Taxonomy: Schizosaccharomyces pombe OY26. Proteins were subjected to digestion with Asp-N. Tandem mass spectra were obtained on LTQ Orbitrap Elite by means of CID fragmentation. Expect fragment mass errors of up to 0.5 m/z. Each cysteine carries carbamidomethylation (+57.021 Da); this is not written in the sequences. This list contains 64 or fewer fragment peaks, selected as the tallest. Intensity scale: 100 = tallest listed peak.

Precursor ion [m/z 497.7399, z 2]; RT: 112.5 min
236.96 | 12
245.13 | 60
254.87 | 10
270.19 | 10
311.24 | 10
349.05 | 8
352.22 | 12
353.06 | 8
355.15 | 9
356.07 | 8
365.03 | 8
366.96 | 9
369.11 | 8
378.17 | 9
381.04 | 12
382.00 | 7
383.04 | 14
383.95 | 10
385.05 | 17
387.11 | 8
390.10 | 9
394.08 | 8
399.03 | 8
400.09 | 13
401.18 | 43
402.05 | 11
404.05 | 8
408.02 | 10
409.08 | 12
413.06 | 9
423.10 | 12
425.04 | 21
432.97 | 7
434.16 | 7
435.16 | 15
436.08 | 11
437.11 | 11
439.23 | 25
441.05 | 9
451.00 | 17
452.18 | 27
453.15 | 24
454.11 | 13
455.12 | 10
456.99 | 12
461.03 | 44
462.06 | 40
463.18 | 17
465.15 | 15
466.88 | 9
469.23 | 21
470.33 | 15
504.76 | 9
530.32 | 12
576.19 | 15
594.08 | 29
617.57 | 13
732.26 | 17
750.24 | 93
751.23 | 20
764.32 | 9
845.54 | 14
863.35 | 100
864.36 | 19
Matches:
1. DDFSEGVLL, 0.99
Modifications: none
Molecular formula: C44H67N9O17
Precursor error: -0.2 ppm
Intensity explained: 41%
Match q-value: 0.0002
Protein: Histidinol-phosphate aminotransferase (his3, P36605)
Assigned peaks: 245.13 (y2) | 378.17 (b3) | 401.18 (y4) | 402.05 (y4 isotope) | 465.15 (b4) | 530.32 (y5) | 576.19 (b5-18) | 594.08 (b5) | 732.26 (b7-18) | 750.24 (b7) | 751.23 (b7 isotope) | 764.32 (y7) | 863.35 (b8) | 864.36 (b8 isotope)